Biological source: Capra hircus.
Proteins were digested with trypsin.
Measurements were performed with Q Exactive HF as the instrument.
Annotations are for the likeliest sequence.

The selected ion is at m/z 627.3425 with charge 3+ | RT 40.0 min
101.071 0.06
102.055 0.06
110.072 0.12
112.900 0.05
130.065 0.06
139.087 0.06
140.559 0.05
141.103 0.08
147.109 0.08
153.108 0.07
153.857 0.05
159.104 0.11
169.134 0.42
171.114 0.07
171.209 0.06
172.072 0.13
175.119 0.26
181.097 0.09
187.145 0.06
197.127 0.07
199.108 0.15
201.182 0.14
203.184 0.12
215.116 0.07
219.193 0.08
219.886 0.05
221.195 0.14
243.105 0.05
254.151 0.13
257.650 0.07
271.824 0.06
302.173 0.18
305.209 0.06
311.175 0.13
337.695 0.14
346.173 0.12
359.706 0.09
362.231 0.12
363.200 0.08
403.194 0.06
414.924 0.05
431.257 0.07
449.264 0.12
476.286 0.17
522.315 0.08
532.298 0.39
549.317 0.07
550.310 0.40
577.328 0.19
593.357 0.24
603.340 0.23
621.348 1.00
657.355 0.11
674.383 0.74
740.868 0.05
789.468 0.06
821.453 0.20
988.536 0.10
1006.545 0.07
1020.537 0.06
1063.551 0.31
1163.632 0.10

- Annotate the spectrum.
  169.134 is int PV-CO; 171.114 is int PT-CO; 172.072 is int GGG; 175.119 is y1; 181.097 is int PT-H2O; 197.127 is int PV; 199.108 is int PT; 254.151 is int PVG; 302.173 is int TIS; 337.695 is y6++; 346.173 is y3-NH3; 362.231 is b1; 363.200 is y3; 431.257 is b2-H2O; 449.264 is b2; 476.286 is y4; 522.315 is a3; 532.298 is b3-H2O; 550.310 is b3; 577.328 is y5; 593.357 is a4; 603.340 is b4-H2O; 621.348 is b4; 657.355 is y6-NH3; 674.383 is y6; 821.453 is y7; 988.536 is b9; 1006.545 is y10; 1063.551 is y11

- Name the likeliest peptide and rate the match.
  [iTRAQ8plex]-GSTAPVGGGAFPTISTR
ID confidence: very strong
Other possibilities: none